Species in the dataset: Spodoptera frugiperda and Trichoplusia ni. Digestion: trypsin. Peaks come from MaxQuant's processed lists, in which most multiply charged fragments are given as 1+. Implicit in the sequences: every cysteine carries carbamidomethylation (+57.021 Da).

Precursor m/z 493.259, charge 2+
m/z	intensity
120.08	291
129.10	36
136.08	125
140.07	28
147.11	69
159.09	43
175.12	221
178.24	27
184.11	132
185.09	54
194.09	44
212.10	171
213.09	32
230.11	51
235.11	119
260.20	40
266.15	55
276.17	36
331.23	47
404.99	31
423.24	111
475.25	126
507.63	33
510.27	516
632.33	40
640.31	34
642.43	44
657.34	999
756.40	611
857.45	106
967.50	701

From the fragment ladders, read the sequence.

At charge 2+, a precursor m/z of 493.259 gives a neutral mass of 984.503 Da.

y series read C-terminus first; origin at water plus a proton (19.018):
y1 175.12: +156.10 = R
y2 276.17: +101.05 = T
y3 423.24: +147.07 = F
y4 510.27: +87.03 = S
y5 657.34: +147.07 = F
y6 756.40: +99.06 = V
y7 857.45: +101.05 = T
Step from the last y ion to MH+: 128.06 = Q

Peptide: QTVFSFTR | calculated mass: 984.503 Da.

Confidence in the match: 0.99
Peak assignments:
* 120.08 = Imm-F
* 175.12 = y1
* 212.10 = b2-H2O
* 213.09 = b2-NH3
* 230.11 = b2
* 235.11 = int. FS
* 276.17 = y2
* 423.24 = y3
* 510.27 = y4
* 640.31 = y5-NH3
* 657.34 = y5
* 756.40 = y6
* 857.45 = y7